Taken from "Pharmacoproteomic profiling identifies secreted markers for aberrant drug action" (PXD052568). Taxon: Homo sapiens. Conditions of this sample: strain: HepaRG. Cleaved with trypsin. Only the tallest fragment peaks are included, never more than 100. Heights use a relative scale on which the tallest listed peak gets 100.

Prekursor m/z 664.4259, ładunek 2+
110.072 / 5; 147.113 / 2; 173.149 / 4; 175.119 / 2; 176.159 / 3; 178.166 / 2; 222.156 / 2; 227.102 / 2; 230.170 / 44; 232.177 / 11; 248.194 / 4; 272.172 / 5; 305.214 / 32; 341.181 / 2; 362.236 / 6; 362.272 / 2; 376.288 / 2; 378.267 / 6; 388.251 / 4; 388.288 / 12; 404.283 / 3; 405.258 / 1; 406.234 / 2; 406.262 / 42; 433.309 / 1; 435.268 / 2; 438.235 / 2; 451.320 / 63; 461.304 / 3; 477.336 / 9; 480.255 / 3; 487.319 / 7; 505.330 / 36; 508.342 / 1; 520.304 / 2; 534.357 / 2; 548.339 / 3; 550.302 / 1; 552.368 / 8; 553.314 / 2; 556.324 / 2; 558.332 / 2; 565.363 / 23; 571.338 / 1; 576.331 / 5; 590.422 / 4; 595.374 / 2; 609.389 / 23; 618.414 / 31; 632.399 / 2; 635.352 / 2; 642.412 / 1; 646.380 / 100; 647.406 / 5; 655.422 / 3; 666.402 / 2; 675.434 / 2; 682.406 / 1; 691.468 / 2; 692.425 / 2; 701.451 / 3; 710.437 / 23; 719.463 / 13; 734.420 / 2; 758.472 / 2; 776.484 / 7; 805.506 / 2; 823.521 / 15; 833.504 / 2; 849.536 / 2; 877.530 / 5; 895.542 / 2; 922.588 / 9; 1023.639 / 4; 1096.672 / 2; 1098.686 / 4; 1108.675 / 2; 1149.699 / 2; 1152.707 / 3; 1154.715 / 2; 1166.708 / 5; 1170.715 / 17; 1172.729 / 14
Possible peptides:
1) (+304.21)-TVLTGTK(+304.21) [99%]
Monoisotopic mass: 1326.8368 Da
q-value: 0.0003
Measured neutral mass: 1326.837 Da
Residues the ladder does not order: none
Peaks accounted for: tag ion 305.214, a1 378.267, b1 406.262, y1-H2O 433.309, y1 451.320, a2 477.336, b2-H2O 487.319, b2 505.330, y2-H2O 534.357, y2 552.368, a3 590.422, y3 609.389, b3 618.414, precursor-H2O²⁺ 655.422, a4 691.468, y4-H2O 692.425, b4-H2O 701.451, y4 710.437, b4 719.463, b5-H2O 758.472, b5 776.484, y5-H2O 805.506, y5 823.521, a6 849.536, b6 877.530, y6 922.588